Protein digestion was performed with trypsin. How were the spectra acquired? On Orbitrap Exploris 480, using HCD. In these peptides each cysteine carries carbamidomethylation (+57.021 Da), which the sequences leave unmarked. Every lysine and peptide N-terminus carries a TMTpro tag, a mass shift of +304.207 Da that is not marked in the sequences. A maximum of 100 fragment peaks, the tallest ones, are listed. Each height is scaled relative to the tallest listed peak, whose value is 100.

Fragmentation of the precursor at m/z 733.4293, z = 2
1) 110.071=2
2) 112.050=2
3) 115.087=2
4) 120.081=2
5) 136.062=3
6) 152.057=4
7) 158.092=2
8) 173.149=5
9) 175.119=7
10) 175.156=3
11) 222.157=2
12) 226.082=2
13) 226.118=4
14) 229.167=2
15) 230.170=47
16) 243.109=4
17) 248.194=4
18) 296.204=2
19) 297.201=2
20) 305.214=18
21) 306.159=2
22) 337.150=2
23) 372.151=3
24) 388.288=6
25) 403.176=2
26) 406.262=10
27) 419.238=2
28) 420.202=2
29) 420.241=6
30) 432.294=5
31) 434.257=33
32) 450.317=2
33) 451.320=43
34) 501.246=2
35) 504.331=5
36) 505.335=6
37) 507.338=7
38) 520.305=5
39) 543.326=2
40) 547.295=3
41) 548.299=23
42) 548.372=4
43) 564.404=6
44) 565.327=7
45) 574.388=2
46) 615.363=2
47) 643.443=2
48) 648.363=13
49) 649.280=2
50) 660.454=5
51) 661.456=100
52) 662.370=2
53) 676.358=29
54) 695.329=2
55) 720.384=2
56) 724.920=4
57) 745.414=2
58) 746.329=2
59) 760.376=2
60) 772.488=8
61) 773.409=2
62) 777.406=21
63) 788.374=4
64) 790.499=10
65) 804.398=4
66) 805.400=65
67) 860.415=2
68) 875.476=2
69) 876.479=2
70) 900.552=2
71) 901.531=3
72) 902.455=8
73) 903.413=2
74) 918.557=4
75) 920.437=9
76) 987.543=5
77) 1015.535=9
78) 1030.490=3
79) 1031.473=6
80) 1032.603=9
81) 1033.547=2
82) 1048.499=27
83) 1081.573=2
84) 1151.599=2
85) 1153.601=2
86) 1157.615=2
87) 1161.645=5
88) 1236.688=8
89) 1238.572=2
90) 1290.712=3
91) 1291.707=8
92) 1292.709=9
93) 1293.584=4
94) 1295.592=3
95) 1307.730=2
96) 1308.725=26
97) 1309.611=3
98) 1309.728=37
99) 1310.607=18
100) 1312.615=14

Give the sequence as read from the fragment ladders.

With m/z 733.4293 and charge 2+, the precursor has a neutral mass of 1464.844 Da.

y ladder, read from the C-terminal end, beginning with water plus a proton (19.018):
y1 451.320: +432.302 = K(+304.21)
y2 564.404: +113.084 = L/I
y3 661.456: +97.052 = P
y4 790.499: +129.043 = E
y5 918.557: +128.058 = Q
y6 1032.603: +114.046 = N
Mass difference, last y ion to MH+: 433.25 = E with the terminal +304.21

From a start of one proton (1.007), the b ions read from the N-terminal end:
b1 434.257: +433.250 = E with the terminal +304.21
b2 548.299: +114.042 = N
b3 676.358: +128.059 = Q
b4 805.400: +129.042 = E
b5 902.455: +97.055 = P
b6 1015.535: +113.080 = L/I
From the last b ion to the whole peptide (MH+, less water): 432.31 = K(+304.21)

Peptide match ENQEPLK; calc. mass 1464.843 Da. The mass differences alone cannot distinguish L from I.

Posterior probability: 99%
Explained peaks:
- 243.11: NQ internal
- 305.21: whole tag
- 372.15: NQE internal
- 406.26: a1+
- 434.26: b1+
- 451.32: y1+
- 520.31: a2+
- 548.30: b2+
- 564.40: y2+
- 643.44: y3-H2O+
- 648.36: a3+
- 661.46: y3+
- 676.36: b3+
- 724.92: p-NH3++
- 772.49: y4-H2O+
- 777.41: a4+
- 788.37: b4-NH3+
- 790.50: y4+
- 805.40: b4+
- 900.55: y5-H2O+
- 901.53: y5-NH3+
- 902.46: b5+
- 918.56: y5+
- 987.54: a6+
- 1015.54: b6+
- 1032.60: y6+
Probably co-isolated: DQPQFQNMR (2+), giving y1+ 175.12, y2+ 306.16, y3+ 420.20, y5+ 695.33, b4+ 773.41, y7+ 920.44, y8+ 1048.50